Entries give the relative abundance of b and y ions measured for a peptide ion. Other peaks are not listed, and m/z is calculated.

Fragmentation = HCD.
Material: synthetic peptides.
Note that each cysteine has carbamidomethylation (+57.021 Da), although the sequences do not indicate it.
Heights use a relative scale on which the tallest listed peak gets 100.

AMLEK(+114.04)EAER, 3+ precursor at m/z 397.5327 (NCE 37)
175.119[66] y1
203.085[22] b2
304.162[21] y2
316.169[4] b3
373.693[3] y5++
375.199[80] y3
444.218[2] b7++
445.212[1] b4
504.241[100] y4
746.379[45] y5
875.422[38] y6
988.506[5] y7

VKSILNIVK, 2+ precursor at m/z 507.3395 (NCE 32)
147.113[10] y1
228.171[18] b2
246.181[7] y2
315.203[4] b3
359.265[4] y3
457.805[31] y8++
473.308[8] y4
586.392[12] y5
655.414[3] b6
699.476[11] y6
768.498[9] b7
786.508[100] y7
867.566[1] b8
914.603[6] y8

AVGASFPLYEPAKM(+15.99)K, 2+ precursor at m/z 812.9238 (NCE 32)
147.113[3] y1
171.113[10] b2
228.134[32] b3
294.148[10] y2
299.171[12] b4
386.203[8] b5
422.243[6] y3
493.280[2] y4
498.265[7] y8++
533.272[7] b6
546.792[28] y9++
590.333[55] y5
620.326[8] y10++
663.842[3] y11++
699.360[1] y12++
719.376[11] y6
727.871[9] y13++
777.405[1] y14++
882.439[21] y7
995.523[7] y8
1035.515[1] b10
1092.576[100] y9
1239.644[13] y10
1326.676[13] y11
1454.735[6] y13

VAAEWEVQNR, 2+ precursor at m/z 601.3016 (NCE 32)
171.113[95] b2
175.119[9] y1
242.150[44] b3
289.162[16] y2
371.193[18] b4
416.209[17] y6++
417.220[37] y3
480.730[1] y7++
516.289[55] y4
557.272[5] b5
645.331[74] y5
686.314[4] b6
831.411[100] y6
960.453[36] y7
1031.490[54] y8
1102.528[17] y9

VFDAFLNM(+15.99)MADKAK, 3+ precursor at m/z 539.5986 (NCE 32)
147.113[28] y1
218.150[25] y2
247.144[37] b2
346.245[34] y3
362.171[18] b3
405.696[6] y7++
433.208[7] b4
461.272[23] y4
462.717[25] y8++
519.260[37] y9++
532.309[33] y5
592.794[57] y10++
628.312[47] y11++
663.349[49] y6
685.826[100] y12++
759.360[62] y13++
810.385[25] y7
924.428[86] y8
1037.512[43] y9
1184.580[13] y10
1255.617[3] y11